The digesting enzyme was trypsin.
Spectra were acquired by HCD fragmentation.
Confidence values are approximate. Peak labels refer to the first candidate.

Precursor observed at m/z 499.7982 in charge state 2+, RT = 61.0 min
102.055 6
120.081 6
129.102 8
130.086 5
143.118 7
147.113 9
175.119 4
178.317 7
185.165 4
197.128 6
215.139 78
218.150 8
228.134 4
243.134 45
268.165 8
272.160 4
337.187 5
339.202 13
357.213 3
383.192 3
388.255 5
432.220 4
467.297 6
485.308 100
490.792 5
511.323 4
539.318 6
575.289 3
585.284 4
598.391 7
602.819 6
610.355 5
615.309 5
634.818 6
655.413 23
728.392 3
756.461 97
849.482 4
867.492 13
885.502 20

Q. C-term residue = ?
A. The residue is lysine (K).

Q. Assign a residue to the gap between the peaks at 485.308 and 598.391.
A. The residue mass of leucine or isoleucine (L/I) is 113.084, which matches the gap of 113.083.

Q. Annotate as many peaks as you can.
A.
m/z 147.113: y1+ +K
m/z 218.150: y2+ +A
m/z 388.255: y4+ +GL
m/z 485.308: y5+ +P
m/z 598.391: y6+ +L
m/z 655.413: y7+ +G
m/z 756.461: y8+ +T
m/z 885.502: y9+ +E
m/z 243.134: b2+ +LE
m/z 129.102: y1-H2O+
m/z 130.086: y1-NH3+
m/z 867.492: y9-H2O+
m/z 383.192: b4-H2O+
m/z 215.139: a2+
m/z 490.792: parent-H2O++
m/z 268.165: internal-GLP
m/z 272.160: internal-TGL
m/z 339.202: internal-PGLA
m/z 102.055: imm E

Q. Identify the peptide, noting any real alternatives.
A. LETGLPGLAK - confident

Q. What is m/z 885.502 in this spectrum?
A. mz=885.502; ion=y9+; description=the last 9 residues (ETGLPGLAK), charge 1+

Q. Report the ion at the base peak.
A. Peak at m/z 485.308, assigned y5+: the last 5 residues (PGLAK), charge 1+.